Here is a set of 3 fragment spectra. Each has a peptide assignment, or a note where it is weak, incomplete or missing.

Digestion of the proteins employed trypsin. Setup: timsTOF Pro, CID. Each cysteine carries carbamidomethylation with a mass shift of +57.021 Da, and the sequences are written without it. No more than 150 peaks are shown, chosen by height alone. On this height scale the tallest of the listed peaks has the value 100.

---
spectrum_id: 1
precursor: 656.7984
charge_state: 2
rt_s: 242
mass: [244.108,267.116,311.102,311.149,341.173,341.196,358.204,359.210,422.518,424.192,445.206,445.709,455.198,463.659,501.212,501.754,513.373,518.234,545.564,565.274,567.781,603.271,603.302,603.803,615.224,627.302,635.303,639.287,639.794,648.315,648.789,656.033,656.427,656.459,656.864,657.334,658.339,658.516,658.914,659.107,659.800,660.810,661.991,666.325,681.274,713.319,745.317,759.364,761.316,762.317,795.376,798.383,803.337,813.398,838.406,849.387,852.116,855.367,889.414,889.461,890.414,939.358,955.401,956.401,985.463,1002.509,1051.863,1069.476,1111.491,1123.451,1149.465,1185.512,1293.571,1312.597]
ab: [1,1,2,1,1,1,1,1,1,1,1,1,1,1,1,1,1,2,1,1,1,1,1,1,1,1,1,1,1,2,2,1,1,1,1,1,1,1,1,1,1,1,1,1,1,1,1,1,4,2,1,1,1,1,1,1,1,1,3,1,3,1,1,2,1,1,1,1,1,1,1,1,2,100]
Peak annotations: 311.102 b2 | 341.173 y3-NH3 | 358.204 y3 | 359.210 y3 isotope | 424.192 b3 | 445.206 y7^2+ | 445.709 y7^2+ isotope | 501.212 y4-NH3 | 501.754 y8^2+ | 518.234 y4 | 648.315 b5-H2O | 666.325 b5 | 761.316 y6 | 762.317 y6 isotope | 795.376 b6 | 889.414 y7 | 890.414 y7 isotope | 955.401 b7 | 985.463 y8-NH3 | 1002.509 y8 | 1149.465 b9-NH3
Best match: M(diox)FIKNECPNK (possible, 40%); else none of these (possible, 60%)

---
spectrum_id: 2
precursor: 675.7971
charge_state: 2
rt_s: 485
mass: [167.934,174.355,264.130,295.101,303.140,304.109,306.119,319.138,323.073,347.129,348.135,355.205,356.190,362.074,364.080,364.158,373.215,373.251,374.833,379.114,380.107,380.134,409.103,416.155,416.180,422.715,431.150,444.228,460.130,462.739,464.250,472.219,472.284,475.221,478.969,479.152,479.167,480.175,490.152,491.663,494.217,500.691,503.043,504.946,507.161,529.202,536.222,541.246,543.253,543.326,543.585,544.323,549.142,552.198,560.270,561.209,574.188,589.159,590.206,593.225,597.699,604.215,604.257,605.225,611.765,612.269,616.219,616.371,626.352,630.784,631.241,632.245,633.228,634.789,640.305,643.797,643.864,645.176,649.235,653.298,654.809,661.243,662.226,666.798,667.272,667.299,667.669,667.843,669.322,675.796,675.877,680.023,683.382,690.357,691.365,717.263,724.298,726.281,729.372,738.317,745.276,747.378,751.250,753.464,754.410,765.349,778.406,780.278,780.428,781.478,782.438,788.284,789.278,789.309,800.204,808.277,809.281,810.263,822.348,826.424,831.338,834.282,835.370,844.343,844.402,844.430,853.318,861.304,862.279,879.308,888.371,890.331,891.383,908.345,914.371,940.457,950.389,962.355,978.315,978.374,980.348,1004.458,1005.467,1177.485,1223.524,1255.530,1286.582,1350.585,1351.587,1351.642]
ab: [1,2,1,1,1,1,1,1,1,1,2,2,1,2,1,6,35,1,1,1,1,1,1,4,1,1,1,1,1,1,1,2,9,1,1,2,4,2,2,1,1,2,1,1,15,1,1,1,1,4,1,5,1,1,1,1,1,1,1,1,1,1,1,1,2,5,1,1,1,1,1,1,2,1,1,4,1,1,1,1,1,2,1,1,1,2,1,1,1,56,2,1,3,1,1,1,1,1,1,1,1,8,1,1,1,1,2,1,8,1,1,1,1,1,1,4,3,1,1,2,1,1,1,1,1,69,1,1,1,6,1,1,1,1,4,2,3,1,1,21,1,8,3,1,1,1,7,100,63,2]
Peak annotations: 319.138 a3 | 347.129 b3 | 355.205 y3-H2O | 356.190 y3-NH3 | 373.215 y3 | 422.715 y8^2+ | 472.219 PGM(ox)AV internal | 472.284 y4 | 479.167 a4 | 480.175 a4 isotope | 494.217 y9-NH3^2+ | 507.161 b4 | 543.326 y5 | 604.215 b5 | 611.765 y10^2+ | 643.797 prec-CH4SO^2+ | 661.243 b6 | 666.798 prec-H2O^2+ | 675.796 prec^2+ | 683.382 y7-CH4SO | 690.357 y6 | 729.372 y7-H2O | 747.378 y7 | 780.278 a7 | 780.428 y8-CH4SO | 808.277 b7 | 809.281 b7 isotope | 826.424 y8-H2O | 844.430 y8 | 861.304 b8-H2O | 879.308 b8 | 914.371 b9-CH4SO | 940.457 y9-CH4SO | 978.374 b9 | 1004.458 y9 | 1005.467 y9 isotope | 1350.585 prec | 1351.587 prec isotope
Best match: AGW(diox)CPGM(ox)AVPTR (probable, 90%)
Residues whose order the peaks leave open: A1-G2, P10-R12

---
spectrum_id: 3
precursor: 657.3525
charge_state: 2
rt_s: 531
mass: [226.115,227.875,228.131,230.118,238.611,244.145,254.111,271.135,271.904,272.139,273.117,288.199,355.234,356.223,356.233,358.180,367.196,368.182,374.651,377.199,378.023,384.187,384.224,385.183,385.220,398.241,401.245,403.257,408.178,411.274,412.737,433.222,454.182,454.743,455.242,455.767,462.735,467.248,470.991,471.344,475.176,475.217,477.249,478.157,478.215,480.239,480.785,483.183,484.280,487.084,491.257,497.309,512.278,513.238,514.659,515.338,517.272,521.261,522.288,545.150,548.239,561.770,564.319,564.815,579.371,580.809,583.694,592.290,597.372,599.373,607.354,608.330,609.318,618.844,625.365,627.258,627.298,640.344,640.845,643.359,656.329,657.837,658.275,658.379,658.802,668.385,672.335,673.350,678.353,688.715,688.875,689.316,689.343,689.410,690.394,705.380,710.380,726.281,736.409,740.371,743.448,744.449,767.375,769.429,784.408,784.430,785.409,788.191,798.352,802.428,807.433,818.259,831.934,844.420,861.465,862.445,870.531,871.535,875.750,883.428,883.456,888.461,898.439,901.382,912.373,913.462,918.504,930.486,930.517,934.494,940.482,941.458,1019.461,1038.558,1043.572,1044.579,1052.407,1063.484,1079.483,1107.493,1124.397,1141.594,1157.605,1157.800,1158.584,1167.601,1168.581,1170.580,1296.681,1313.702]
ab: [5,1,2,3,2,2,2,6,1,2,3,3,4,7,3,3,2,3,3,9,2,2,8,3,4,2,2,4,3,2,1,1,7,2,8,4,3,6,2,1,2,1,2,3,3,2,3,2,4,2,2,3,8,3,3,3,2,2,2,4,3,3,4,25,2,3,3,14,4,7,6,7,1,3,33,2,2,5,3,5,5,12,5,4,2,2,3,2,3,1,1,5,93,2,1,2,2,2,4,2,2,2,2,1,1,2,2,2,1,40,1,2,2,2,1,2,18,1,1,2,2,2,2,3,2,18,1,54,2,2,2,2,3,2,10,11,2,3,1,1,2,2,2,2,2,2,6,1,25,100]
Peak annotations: 254.111 b2-NH3 | 271.135 b2 | 272.139 b2 isotope | 355.234 IQL internal | 356.223 a3 | 367.196 b3-NH3 | 377.199 y3 | 384.224 b3 | 512.278 b4 | 522.288 y9^2+ | 592.290 y5 | 597.372 a5 | 607.354 b5-H2O | 608.330 b5-NH3 | 625.365 b5 | 689.343 y6 | 705.380 b6-NH3 | 784.430 y7-H2O | 785.409 y7-NH3 | 802.428 y7 | 913.462 y8-NH3 | 930.486 y8 | 1038.558 b9 | 1043.572 y9 | 1044.579 y9 isotope | 1157.605 y10 | 1167.601 b10 | 1313.702 prec
Best match: K(fo)NIQLPTNTEK (probable, 85%); else none of these (unlikely, 15%)
Residues whose order the peaks leave open: T7-N8